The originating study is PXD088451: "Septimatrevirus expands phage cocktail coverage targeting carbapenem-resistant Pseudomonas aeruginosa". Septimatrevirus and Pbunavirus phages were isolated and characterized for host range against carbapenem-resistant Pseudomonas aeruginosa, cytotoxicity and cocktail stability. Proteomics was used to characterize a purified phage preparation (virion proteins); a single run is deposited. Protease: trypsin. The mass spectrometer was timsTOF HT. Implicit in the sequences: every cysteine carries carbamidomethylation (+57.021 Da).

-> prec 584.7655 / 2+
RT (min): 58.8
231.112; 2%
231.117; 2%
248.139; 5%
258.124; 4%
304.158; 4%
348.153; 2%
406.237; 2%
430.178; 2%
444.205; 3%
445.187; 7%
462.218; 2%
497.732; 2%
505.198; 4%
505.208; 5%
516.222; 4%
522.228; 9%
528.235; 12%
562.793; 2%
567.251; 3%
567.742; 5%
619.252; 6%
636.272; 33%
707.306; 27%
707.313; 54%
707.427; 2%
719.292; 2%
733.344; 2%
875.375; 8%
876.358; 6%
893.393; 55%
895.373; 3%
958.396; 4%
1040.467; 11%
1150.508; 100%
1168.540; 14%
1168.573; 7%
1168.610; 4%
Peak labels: 304.158: y2 +ER | 522.228: y3 +W[+31.9898] | 636.272: y4 +N | 707.313: y5 +A | 893.393: y6 +W | 1040.467: y7 +F | 462.218: b3 +QFW | 505.208: y3-NH3 | 619.252: y4-NH3 | 875.375: y6-H2O | 876.358: y6-NH3 | 258.124: b2-H2O | 444.205: b3-H2O | 445.187: b3-NH3 | 516.222: b4-NH3 | 248.139: a2
Rank 1: QFWANW[+31.9898]ER 90%
Molecular formula: C54H69N15O15
Intensity explained: 52%
Neutral mass: 1167.516 Da